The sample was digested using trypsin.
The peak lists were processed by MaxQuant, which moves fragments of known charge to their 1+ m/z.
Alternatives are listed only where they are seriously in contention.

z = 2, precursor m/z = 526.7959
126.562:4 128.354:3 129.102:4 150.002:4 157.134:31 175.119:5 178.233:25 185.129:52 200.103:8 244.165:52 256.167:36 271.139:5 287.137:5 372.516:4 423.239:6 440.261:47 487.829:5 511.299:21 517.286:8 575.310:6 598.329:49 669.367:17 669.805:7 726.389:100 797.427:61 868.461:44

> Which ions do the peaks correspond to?
a(2)+ 157.134, y(1)+ 175.119, b(2)+ 185.129, internal AAG 200.103, b(3)+ 256.167, internal AAGA 271.139, internal AGAS 287.137, y(4)-NH3+ 423.239, y(4)+ 440.261, y(5)+ 511.299, y(6)+ 598.329, y(7)+ 669.367, y(8)+ 726.389, y(9)+ 797.427, y(10)+ 868.461

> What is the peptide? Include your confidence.
ALAAGASAPPAR (prob. 99%)

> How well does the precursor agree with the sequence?
A theoretical m/z of 526.7960 puts the error at -0.2 ppm.

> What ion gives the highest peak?
m/z 726.389 = y(8)+; the last 8 residues (GASAPPAR), charge 1+.

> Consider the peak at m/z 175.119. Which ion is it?
m/z 175.119: y(1)+, the last residue (R), charge 1+.

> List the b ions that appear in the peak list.
b2 and b3.